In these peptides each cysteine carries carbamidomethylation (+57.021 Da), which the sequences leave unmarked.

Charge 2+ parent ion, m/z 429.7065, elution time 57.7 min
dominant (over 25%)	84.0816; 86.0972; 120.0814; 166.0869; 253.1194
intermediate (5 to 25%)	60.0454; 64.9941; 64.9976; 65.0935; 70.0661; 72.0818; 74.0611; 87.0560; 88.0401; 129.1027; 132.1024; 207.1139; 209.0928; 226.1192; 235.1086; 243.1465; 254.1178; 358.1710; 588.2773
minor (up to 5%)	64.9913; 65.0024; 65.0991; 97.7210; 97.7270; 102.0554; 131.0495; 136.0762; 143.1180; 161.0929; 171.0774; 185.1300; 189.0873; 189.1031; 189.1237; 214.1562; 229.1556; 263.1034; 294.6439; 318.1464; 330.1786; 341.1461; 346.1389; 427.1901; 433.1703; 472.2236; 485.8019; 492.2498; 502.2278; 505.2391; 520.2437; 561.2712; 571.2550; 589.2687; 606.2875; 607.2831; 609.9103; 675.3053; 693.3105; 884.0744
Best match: NKDFTSF
Conf.: fairly confident
Modified residues: none
Formula: C39H55N9O13
Backbone bonds with an ion: 5 of 6
Measured neutral mass: 857.398 Da
Specificity: one end was not made by the enzyme
Order not fixed by the main ion series: N1-K2
Peak identities:
60.0454 immonium S
74.0611 immonium T
84.0816 immonium K-NH3
87.0560 a1
88.0401 immonium D
120.0814 immonium F
161.0929 internal TS-CO
166.0869 y1
171.0774 internal TS-H2O
189.0873 internal TS
226.1192 b2-NH3
235.1086 y2-H2O
243.1465 b2
253.1194 y2
263.1034 internal DF
294.6439 b5-H2O++
330.1786 a3
341.1461 b3-NH3
358.1710 b3
505.2391 b4
588.2773 b5-H2O
589.2687 b5-NH3
606.2875 b5
675.3053 b6-H2O
693.3105 b6

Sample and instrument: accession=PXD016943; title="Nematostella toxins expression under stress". The sample originates from Nematostella vectensis. Three female polyps per tube frozen in liquid nitrogen, lysed in 8 M urea/400 mM ammonium bicarbonate, centrifuged, BCA assay; 10 µg protein analysed by LC-MS/MS on Q Exactive Plus, label-free quantification, technical triplicates. Conditions of this sample: material: whole polyps (3 females pooled); strain: North Carolina population; treatment: control (20 °C, normal conditions). Proteins were proteolysed with trypsin. Fragmentation used: HCD.